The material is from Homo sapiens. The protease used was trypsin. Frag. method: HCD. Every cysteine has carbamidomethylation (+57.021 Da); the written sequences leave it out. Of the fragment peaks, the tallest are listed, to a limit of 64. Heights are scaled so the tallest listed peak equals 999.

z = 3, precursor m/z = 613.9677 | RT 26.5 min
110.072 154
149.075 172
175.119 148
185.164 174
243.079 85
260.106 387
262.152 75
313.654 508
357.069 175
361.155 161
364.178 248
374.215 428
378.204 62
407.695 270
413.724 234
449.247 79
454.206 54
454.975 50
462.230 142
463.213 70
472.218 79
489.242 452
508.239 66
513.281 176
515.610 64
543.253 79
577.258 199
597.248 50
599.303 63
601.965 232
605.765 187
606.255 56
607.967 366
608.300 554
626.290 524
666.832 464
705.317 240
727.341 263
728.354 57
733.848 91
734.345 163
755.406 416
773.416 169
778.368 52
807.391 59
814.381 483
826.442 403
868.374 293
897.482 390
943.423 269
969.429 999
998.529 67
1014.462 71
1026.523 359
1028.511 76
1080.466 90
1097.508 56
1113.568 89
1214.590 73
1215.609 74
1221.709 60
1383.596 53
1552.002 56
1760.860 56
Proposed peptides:
  VRQELEAAESTHDAQR (0.99)
Molecular formula: C74H122N26O29 | Monoisotopic mass: 1838.8871 Da | Precursor mass error: -3.2 ppm | Explained intensity: 52%
Marked peaks: 608.300 [precursor-NH3^3], 313.654 [y5^2], 814.381 [y7], 489.242 [y4], 374.215 [y3], 755.406 [b6], 826.442 [b7], 897.482 [b8], 607.967 [precursor-H2O^3], 1026.523 [b9], 407.695 [y7^2], 943.423 [y8], 364.178 [y6^2], 413.724 [b7^2], 513.281 [b4], 734.345 [b13^2 M+1], 110.072 [imm H], 175.119 [y1], 733.848 [b13^2], 449.247 [b8^2], 472.218 [y8^2], 543.253 [y10^2], 1014.462 [y9], 463.213 [y8-H2O^2], 998.529 [a9], 378.204 [b6^2]